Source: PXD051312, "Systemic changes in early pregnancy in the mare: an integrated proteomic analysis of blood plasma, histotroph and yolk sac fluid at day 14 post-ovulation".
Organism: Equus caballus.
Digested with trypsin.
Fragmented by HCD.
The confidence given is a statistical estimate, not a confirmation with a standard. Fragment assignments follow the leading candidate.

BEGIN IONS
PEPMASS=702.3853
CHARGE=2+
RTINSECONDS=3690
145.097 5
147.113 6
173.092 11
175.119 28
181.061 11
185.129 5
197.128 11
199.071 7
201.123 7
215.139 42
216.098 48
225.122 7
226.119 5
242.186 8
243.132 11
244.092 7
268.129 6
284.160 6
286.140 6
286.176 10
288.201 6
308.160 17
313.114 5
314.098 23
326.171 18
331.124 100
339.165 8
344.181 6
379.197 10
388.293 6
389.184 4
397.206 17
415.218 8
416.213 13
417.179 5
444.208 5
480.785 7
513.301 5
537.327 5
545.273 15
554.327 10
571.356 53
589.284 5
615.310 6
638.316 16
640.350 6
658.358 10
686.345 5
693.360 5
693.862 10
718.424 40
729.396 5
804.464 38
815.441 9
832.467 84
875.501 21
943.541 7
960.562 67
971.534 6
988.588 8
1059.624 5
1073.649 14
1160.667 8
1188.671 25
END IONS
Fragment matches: 175.119 = y(1), 199.071 = b(2)-NH3, 216.098 = b(2), 242.186 = internal IK, 244.092 = internal QD, 284.160 = internal PSV, 288.201 = y(2), 313.114 = b(3)-H2O, 314.098 = b(3)-NH3, 331.124 = b(3), 416.213 = a(4), 444.208 = b(4), 480.785 = y(8)^2+, 537.327 = y(9)^2+, 554.327 = y(5)-NH3, 571.356 = y(5), 686.345 = b(6), 718.424 = y(6), 815.441 = y(7)-NH3, 832.467 = y(7), 943.541 = y(8)-NH3, 960.562 = y(8), 1073.649 = y(9), 1188.671 = y(10)
Possible peptides:
1) SQDIKNFPSVLR, 99%
Modifications: none; Calculated monoisotopic mass: 1402.7569 Da; Intensity explained: 59%; Bonds covered: 8 of 11; Taxon: Equus caballus; Neutral mass: 1402.756 Da; Residues whose order the peaks leave open: S1-Q2, P8-V10
Probably co-isolated: EITALAPSTMKIK/2 at m/z 701.90, with 147.113 = y(1), 243.132 = b(2), 344.181 = b(3), 388.293 = y(3), 415.218 = b(4), 804.464 = y(7), 875.501 = y(8), 988.588 = y(9), 1059.624 = y(10), 1160.667 = y(11)